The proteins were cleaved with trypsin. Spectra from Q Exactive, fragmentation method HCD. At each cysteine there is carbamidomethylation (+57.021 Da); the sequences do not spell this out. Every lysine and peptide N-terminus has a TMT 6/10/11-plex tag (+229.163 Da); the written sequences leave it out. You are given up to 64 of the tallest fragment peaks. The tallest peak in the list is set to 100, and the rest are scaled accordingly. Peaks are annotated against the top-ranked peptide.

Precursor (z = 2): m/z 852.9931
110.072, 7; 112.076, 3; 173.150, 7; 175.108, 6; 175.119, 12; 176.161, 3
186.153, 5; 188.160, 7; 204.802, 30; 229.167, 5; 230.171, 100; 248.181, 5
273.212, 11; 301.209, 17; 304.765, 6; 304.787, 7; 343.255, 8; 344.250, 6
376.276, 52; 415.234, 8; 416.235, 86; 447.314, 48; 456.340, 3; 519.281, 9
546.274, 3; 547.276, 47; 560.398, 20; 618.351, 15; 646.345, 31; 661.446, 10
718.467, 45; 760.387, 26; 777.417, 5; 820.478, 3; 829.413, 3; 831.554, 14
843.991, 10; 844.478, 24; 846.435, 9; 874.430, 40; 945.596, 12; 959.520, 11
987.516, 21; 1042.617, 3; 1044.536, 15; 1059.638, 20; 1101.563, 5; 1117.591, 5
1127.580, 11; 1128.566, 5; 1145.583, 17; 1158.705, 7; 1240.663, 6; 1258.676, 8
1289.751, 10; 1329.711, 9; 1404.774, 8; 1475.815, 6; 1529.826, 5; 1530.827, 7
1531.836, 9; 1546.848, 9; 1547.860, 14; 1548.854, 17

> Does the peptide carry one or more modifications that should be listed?
Nope.

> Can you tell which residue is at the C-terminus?
Lysine, i.e. K.

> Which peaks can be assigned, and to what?
230.171 = cleaved tag, 416.235 = b2, 376.276 = y1, 447.314 = y2, 547.276 = b3, 718.467 = y5, 874.430 = b6, 646.345 = b4, 760.387 = b5, 844.478 = parent-NH3 2+, 987.516 = b7, 560.398 = y3, 1059.638 = y8, 1145.583 = b9, 301.209 = b1, 1044.536 = b8, 618.351 = a4, 831.554 = y6, 945.596 = y7, 959.520 = a7, 273.212 = a1, 1127.580 = b9-H2O, 1289.751 = y10, 661.446 = y4, 843.991 = parent-H2O 2+, 1329.711 = b11, 519.281 = a3, 846.435 = a6, 1258.676 = b10, 1404.774 = y11, 1158.705 = y9, 1240.663 = b10-H2O, 1128.566 = b9-NH3, 1117.591 = a9, 1042.617 = y8-NH3

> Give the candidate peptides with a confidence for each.
ADMVNNLGTIAK
Confidence: 99%

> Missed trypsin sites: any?
There are none.

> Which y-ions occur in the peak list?
y1, y2, y3, y4, y5, y6, y7, y8, y9, y10 and y11.

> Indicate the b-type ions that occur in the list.
b1, b2, b3, b4, b5, b6, b7, b8, b9, b10 and b11.

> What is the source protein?
Heat shock 90 kDa protein (Q2N193), residues 77 to 88.